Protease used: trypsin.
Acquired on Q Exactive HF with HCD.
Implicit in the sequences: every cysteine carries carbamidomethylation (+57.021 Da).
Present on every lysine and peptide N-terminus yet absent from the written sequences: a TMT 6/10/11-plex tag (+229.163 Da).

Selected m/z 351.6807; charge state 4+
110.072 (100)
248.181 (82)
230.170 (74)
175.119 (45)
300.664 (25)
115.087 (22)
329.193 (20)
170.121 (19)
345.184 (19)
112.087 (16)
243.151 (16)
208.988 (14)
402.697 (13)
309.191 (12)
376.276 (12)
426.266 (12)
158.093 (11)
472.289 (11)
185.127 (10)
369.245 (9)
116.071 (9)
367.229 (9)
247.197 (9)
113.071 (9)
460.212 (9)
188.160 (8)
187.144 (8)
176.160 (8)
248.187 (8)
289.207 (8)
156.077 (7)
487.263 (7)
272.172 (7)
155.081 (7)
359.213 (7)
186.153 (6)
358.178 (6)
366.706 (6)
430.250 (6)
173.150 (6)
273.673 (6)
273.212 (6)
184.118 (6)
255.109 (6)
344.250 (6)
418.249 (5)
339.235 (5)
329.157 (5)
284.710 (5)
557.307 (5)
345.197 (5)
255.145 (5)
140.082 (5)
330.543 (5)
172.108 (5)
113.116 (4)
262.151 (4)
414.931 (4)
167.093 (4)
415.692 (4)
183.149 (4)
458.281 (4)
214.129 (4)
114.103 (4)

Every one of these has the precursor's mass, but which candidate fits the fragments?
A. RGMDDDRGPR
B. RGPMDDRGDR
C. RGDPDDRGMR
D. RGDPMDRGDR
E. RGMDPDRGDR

Choice A, RGMDDDRGPR. The counts of b and y ions that match are 10 for A, 1 for B, 1 for C, 1 for D and 4 for E.

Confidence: 99%
Peak annotations: 230.170 (intact tag); 175.119 (y1); 300.664 (y5²⁺); 329.193 (y3); 345.184 (b4²⁺); 112.087 (Imm-R-NH3); 243.151 (y4²⁺); 402.697 (b5²⁺); 426.266 (b2-NH3); 158.093 (y1-NH3); 460.212 (b6²⁺); 272.172 (y2); 358.178 (y6²⁺); 329.157 (int(DRG)); 557.307 (b3-NH3); 255.145 (y2-NH3); 415.692 (y7²⁺)